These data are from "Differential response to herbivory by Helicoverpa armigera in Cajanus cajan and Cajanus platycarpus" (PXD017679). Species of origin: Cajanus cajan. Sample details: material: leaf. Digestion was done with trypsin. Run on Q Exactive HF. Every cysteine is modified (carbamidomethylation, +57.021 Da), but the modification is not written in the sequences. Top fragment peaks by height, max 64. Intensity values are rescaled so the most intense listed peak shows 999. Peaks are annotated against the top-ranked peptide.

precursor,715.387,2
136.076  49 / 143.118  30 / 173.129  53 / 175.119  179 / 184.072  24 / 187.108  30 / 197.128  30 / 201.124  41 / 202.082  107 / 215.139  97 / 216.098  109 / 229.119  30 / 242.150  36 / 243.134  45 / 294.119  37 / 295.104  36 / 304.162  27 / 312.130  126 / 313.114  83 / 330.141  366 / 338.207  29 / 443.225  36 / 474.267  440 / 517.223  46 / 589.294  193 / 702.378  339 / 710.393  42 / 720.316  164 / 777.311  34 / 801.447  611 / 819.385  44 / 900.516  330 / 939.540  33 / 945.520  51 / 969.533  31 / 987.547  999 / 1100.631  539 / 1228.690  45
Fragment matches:
ion	m/z
y1	175.119
y2	304.162
y4	474.267
y5	589.294
y6	702.378
y7	801.447
y8	900.516
y9	987.547
y10	1100.631
y11	1228.690
b2	202.082
b3	330.141
b4	443.225
y9-18	969.533
b2-18	184.072
b3-18	312.130
b3-17	313.114
internal-LS-28	173.129
internal-SV	187.108
internal-LS	201.124
internal-SQ	216.098
internal-LD	229.119
internal-QL	242.150
Suggested sequence: NSQLSVVLDAVER
Confidence: 99%
Other candidates: -
Modifications: none | Share of listed intensity explained: 86% | Backbone bonds with an ion: 10 of 12 | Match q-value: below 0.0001 | Protein's organism: Cajanus cajan | Order taken from the database: N1-S2, A10-V11